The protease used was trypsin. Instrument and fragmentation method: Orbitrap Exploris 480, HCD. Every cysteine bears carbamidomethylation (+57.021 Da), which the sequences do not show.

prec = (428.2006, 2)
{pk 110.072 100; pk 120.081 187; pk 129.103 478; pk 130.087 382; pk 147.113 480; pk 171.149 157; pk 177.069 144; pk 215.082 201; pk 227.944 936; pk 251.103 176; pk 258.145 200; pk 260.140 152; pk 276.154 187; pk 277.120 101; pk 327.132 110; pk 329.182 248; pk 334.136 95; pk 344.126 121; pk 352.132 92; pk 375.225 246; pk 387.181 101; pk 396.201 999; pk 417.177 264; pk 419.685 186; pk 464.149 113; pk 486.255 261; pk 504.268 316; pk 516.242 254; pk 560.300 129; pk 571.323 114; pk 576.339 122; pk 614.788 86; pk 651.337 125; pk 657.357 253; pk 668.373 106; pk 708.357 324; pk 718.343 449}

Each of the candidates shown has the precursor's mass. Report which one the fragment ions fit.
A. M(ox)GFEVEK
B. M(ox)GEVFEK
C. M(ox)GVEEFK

Best fit: A

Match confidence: almost certain
Matched peaks:
| m/z | ion |
|---|---|
| 120.081 | imm F |
| 129.103 | y1-H2O |
| 130.087 | y1-NH3 |
| 147.113 | y1 |
| 177.069 | a2 |
| 258.145 | y2-H2O |
| 276.154 | y2 |
| 352.132 | b3 |
| 375.225 | y3 |
| 396.201 | precursor-CH4SO 2+ |
| 417.177 | b4-CH4SO |
| 419.685 | precursor-NH3 2+ |
| 486.255 | y4-H2O |
| 504.268 | y4 |
| 516.242 | b5-CH4SO |
| 651.337 | y5 |
| 708.357 | y6 |